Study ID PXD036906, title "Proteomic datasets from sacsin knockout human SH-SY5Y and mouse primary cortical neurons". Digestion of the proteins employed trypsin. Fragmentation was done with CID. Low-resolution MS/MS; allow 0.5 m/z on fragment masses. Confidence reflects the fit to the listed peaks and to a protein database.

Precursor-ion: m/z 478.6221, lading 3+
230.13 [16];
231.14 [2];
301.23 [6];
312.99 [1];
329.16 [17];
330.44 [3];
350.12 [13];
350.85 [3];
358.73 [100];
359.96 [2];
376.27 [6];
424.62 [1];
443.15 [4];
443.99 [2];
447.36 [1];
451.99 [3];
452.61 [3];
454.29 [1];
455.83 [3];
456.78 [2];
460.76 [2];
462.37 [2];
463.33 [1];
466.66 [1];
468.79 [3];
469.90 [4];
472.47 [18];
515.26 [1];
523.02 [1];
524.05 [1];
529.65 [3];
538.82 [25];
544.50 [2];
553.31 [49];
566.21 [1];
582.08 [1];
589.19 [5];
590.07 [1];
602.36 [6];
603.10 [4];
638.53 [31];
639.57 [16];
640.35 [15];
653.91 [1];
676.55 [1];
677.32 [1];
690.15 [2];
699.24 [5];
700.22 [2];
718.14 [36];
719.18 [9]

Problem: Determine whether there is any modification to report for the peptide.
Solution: Yes. Present: a TMT 6/10/11-plex tag on the N-terminus and a TMT 6/10/11-plex tag on K8.

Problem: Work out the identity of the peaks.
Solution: 301.23 a1, 329.16 b1, 350.12 y4-NH3++ or y4-H2O++, 358.73 y4++, 376.27 y1, 472.47 p-H2O+++, 529.65 b7++, 553.31 y7++, 589.19 b3, 590.07 b3 iso1, 602.36 y3-NH3, 718.14 b4, 719.18 b4 iso1

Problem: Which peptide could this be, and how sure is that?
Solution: (+229.16)-VPYEPSRK(+229.16) (prob. 0.95)

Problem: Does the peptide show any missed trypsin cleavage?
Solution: Missed after R7; count 1.

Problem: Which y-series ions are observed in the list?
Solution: y1, y4 and y7.

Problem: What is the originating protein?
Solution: Rab11 family-interacting protein 2 (Rab11fip2, G3XA57), residues 498 to 505.

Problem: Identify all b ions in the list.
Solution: b1, b3, b4 and b7.